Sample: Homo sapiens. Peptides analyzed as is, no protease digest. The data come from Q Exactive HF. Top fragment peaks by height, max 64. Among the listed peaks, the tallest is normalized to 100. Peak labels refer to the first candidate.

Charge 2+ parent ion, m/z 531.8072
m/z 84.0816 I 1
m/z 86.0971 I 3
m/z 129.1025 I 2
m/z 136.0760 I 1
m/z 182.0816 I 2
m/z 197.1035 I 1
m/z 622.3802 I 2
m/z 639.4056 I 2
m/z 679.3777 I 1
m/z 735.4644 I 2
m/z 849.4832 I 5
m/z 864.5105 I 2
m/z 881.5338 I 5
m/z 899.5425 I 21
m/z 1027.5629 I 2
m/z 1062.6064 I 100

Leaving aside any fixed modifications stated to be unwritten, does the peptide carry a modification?
No.

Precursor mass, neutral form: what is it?
1061.600 Da = 2 × (m/z − 1.00728).

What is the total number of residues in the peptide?
Residues: 9.

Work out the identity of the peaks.
86.0971: L/I immonium | 136.0760: Y immonium | 182.0816: y1 | 197.1035: b2-NH3 | 622.3802: b6-NH3 | 639.4056: b6 | 679.3777: y5 | 735.4644: b7-NH3 | 849.4832: y7 | 864.5105: b8-NH3 | 881.5338: b8 | 1062.6064: precursor

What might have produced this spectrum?
GRGLVRLEY
Certainty: very high
Alternative assignments: nothing close

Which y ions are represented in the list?
y1, y5 and y7.